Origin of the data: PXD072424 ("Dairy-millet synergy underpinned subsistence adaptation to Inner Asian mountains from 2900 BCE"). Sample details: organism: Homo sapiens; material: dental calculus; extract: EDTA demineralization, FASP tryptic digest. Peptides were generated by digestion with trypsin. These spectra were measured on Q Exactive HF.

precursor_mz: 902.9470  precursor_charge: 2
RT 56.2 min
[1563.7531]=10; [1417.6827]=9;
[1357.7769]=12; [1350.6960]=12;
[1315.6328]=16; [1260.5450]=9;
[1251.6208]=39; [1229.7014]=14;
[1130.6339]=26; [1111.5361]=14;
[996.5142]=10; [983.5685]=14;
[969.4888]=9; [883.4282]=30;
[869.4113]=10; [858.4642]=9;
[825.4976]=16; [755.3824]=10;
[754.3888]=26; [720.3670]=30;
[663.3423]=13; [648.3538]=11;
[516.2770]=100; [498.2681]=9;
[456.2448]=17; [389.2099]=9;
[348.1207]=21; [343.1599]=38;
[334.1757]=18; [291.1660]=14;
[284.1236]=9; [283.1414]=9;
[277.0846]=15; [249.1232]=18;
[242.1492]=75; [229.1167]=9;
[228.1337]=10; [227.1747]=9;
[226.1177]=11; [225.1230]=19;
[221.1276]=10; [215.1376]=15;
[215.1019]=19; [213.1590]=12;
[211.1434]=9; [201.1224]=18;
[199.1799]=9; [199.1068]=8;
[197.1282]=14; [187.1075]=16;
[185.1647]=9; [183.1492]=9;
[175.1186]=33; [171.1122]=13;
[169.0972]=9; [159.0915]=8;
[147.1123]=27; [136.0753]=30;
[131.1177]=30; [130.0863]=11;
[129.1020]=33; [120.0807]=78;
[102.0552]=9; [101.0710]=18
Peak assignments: 147.1123 -> y1, 291.1660 -> y3, 516.2770 -> y5, 663.3423 -> y6, 720.3670 -> y7, 883.4282 -> y8, 996.5142 -> y9, 1111.5361 -> y10, 1315.6328 -> y12, 1563.7531 -> y14, 242.1492 -> b2, 129.1020 -> y1-H2O, 130.0863 -> y1-NH3, 498.2681 -> y5-H2O, 225.1230 -> b2-NH3, 201.1224 -> DI-CO internal, 221.1276 -> FT-CO internal, 226.1177 -> PQ internal, 229.1167 -> DI internal, 249.1232 -> FT internal, 283.1414 -> PQG internal, 334.1757 -> IYG internal, 101.0710 -> immonium Q, 120.0807 -> immonium F, 136.0753 -> immonium Y
Candidate: LQFTGFDIYGFPQGSK - confident, 99%
PTMs: none
Formula: C86H121N19O24
Theoretical neutral mass: 1803.8832 Da
Precursor error: -2.1 ppm
Intensity explained: 52%
Bonds covered: 10 of 15
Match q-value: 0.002
Neutral mass: 1803.879 Da
Order not shown by the fragments: L1-Q2, F3-T4, G5-F6, P12-Q13, G14-S15